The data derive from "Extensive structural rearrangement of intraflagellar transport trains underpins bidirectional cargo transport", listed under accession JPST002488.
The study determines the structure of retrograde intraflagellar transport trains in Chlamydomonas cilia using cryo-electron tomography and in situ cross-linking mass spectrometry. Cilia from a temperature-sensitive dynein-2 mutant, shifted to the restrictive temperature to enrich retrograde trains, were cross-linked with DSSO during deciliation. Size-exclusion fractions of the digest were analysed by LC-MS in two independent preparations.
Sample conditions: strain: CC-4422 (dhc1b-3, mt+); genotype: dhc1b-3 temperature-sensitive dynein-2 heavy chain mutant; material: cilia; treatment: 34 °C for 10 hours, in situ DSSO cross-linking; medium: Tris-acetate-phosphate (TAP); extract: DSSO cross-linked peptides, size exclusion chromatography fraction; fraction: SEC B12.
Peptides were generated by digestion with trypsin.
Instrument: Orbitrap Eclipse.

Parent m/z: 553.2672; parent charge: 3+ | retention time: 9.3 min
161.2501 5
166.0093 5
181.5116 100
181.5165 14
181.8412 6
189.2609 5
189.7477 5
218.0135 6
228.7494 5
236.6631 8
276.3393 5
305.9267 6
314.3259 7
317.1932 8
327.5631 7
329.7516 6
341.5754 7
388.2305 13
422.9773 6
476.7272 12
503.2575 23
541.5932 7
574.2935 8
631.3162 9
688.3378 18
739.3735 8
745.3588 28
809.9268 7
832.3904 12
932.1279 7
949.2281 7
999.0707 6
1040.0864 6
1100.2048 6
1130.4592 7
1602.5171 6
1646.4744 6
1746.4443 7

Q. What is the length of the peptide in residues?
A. 17 residues.

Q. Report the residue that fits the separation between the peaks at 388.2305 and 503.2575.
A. Spacing 115.0270 -> aspartate (D), residue mass 115.0269.

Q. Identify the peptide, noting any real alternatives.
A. KPEQQQSSGGGADAAAR
Match confidence: 99%
Also possible: -

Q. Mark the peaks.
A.
- y3+, 317.1932
- y4+, 388.2305
- b9-H2O++, 476.7272
- y5+, 503.2575
- y6+, 574.2935
- y7+, 631.3162
- y8+, 688.3378
- b6+, 739.3735
- y9+, 745.3588
- y10+, 832.3904